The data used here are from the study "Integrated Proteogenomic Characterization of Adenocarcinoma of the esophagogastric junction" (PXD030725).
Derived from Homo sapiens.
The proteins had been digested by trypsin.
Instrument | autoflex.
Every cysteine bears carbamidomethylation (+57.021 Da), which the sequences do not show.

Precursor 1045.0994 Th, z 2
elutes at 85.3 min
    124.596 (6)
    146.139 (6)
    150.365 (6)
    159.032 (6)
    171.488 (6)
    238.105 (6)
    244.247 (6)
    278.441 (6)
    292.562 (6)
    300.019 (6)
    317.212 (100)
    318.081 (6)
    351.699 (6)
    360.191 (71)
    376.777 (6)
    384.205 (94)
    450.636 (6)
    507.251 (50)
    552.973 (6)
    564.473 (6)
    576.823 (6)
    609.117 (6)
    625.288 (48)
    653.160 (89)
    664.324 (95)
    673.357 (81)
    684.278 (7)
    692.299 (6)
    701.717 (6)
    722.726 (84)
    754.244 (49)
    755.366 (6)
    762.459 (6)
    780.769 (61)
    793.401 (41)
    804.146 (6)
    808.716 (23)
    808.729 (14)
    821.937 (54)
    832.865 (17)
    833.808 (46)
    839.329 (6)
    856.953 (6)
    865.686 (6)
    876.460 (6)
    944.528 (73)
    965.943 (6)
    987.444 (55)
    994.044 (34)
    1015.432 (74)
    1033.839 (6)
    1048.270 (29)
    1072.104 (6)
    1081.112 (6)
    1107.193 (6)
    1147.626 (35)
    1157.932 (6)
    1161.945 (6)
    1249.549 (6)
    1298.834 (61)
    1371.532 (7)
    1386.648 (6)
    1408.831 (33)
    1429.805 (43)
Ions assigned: 317.212 y3, 664.324 b6, 1408.831 y14-NH3
Candidate: YKGESVQGALILAELLSAVK [about even]
Observed mass: 2088.184 Da